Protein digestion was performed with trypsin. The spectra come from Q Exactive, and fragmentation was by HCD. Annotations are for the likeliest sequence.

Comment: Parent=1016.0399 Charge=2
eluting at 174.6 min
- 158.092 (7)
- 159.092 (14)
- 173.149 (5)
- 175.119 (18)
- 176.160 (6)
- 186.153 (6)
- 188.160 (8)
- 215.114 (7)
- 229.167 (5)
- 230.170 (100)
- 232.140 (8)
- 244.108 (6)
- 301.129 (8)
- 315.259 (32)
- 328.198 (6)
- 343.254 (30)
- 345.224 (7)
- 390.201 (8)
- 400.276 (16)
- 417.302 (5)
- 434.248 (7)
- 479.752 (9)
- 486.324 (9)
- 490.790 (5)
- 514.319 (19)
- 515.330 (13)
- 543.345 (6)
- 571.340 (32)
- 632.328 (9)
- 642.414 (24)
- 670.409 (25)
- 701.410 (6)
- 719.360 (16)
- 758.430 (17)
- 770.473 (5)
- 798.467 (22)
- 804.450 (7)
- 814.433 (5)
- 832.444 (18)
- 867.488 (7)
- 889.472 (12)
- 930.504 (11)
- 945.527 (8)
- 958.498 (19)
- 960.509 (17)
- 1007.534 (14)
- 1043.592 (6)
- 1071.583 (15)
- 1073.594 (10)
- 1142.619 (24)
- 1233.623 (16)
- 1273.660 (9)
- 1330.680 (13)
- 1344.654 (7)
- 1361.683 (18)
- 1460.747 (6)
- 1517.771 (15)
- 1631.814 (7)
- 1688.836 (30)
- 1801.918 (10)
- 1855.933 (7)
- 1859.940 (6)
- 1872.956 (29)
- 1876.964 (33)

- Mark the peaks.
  {"175.119": "y1 +R", "232.140": "y2 +G", "345.224": "y3 +L", "515.330": "y5 +GL", "701.410": "y6 +W", "758.430": "y7 +G", "889.472": "y8 +M", "960.509": "y9 +A", "1073.594": "y10 +L", "1233.623": "y11 +C(cam)", "1361.683": "y12 +Q", "1460.747": "y13 +V", "1517.771": "y14 +G", "1631.814": "y15 +N", "1688.836": "y16 +G", "343.254": "b1 +(tmt)-L", "400.276": "b2 +G", "514.319": "b3 +N", "571.340": "b4 +G", "670.409": "b5 +V", "798.467": "b6 +Q", "958.498": "b7 +C(cam)", "1071.583": "b8 +L", "1142.619": "b9 +A", "1273.660": "b10 +M", "1330.680": "b11 +G", "158.092": "y1-NH3", "215.114": "y2-NH3", "328.198": "y3-NH3", "1344.654": "y12-NH3", "315.259": "a1", "486.324": "a3", "543.345": "a4", "642.414": "a5", "770.473": "a6", "930.504": "a7", "1043.592": "a8", "1007.534": "precursor-NH3++", "244.108": "internal GW", "301.129": "internal GWG", "159.092": "Imm-W", "230.170": "whole tag"}

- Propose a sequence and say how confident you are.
  1) (tmt)-LGNGVQC(cam)LAMGWGLLGR | 90%

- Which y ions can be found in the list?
  y1, y2, y3, y5, y6, y7, y8, y9, y10, y11, y12, y13, y14, y15 and y16.

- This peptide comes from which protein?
  Neutrophil elastase (ELANE, P08246), residues 145 to 161.

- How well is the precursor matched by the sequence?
  Calculated m/z 1016.0451 implies an error of -5.1 ppm.